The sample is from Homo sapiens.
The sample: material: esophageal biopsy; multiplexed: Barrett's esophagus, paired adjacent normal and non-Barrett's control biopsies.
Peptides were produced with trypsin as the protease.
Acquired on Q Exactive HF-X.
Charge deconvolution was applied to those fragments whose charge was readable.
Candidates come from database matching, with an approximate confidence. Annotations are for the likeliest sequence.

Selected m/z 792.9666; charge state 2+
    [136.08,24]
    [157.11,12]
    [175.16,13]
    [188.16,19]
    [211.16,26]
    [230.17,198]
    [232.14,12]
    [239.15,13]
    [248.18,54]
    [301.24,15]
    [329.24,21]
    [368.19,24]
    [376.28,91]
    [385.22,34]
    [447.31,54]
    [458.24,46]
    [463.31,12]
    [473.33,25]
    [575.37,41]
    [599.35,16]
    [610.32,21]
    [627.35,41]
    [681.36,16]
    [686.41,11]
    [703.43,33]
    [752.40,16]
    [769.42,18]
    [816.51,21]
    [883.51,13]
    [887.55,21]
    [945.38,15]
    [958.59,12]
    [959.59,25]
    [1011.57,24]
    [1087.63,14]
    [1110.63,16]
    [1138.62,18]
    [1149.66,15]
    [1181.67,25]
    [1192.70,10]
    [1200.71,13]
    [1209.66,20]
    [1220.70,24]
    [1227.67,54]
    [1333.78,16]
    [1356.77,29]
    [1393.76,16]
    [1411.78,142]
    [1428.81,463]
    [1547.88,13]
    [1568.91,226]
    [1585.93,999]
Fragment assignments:
y(1): 376.28
y(2): 447.31
y(3): 575.37
y(4): 703.43
y(5): 816.51
y(6): 887.55
y(7): 958.59
y(8): 1087.63
y(9): 1200.71
b(3): 385.22
b(5): 627.35
b(7): 769.42
b(10): 1138.62
b(11): 1209.66
y(4)-NH3: 686.41
b(2)-NH3: 239.15
b(3)-NH3: 368.19
b(5)-NH3: 610.32
b(6)-NH3: 681.36
b(7)-NH3: 752.40
a(5): 599.35
a(10): 1110.63
a(11): 1181.67
intact tag: 230.17
Top hit: RVELEAALQQAK(+229.16)
Match probability: 0.99
Close rivals: none found
Molecular formula: C66[13C]4H122N19[15N]O21
Precursor mass error: -0.7 ppm
Matched intensity: 25%
Bond coverage: 9 of 11